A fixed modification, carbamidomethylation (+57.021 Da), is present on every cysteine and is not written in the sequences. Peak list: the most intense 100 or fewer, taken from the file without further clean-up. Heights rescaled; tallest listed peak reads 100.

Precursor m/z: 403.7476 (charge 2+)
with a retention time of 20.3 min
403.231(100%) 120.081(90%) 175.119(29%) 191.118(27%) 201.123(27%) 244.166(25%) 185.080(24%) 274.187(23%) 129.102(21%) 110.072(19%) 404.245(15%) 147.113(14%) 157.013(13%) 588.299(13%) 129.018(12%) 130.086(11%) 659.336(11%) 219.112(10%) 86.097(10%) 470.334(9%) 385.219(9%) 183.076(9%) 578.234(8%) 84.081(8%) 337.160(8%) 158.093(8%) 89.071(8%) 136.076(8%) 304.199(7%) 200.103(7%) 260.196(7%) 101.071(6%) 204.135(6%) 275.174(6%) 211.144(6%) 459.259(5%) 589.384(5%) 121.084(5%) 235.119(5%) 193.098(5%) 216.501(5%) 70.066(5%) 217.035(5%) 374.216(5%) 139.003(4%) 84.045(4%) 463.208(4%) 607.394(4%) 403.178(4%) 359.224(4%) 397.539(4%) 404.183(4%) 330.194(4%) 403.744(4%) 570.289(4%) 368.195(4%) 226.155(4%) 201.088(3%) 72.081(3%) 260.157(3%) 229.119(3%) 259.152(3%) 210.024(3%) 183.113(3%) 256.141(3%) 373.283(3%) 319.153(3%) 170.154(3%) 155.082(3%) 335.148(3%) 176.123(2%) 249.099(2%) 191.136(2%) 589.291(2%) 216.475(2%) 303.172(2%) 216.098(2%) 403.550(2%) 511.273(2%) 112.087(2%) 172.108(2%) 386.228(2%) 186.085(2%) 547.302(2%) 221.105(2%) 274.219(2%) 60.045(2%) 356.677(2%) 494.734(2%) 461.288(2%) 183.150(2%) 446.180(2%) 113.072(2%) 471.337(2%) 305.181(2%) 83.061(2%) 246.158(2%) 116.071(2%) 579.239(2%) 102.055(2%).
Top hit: AQHPLLK (99%)
Formula: C37H63N11O9
Share of listed intensity explained: 20%
Cleavages seen: 5 of 6
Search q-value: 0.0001
Taxon: Mus musculus
Observed mass: 805.481 Da
Peak identities: imm. P at 70.066; imm. Q-NH3 at 84.045; imm. K-NH3 at 84.081; imm. L/I at 86.097; imm. Q at 101.071; imm. H at 110.072; y1-H2O+ at 129.102; y1-NH3+ at 130.086; y1+ at 147.113; a2+ at 172.108; b2-NH3+ at 183.076; b2+ at 200.103; y2+ at 260.196; y5++ at 304.199; b3-H2O+ at 319.153; b3+ at 337.160; y3+ at 373.283; y4+ at 470.334; y4+ isotope at 471.337; b5+ at 547.302; y5+ at 607.394

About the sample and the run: Sampled organism(s): Mus musculus. Conditions of this sample: strain: C57BL/6; material: jejunum enterocytes. The sample was digested using trypsin. Fragmentation = HCD.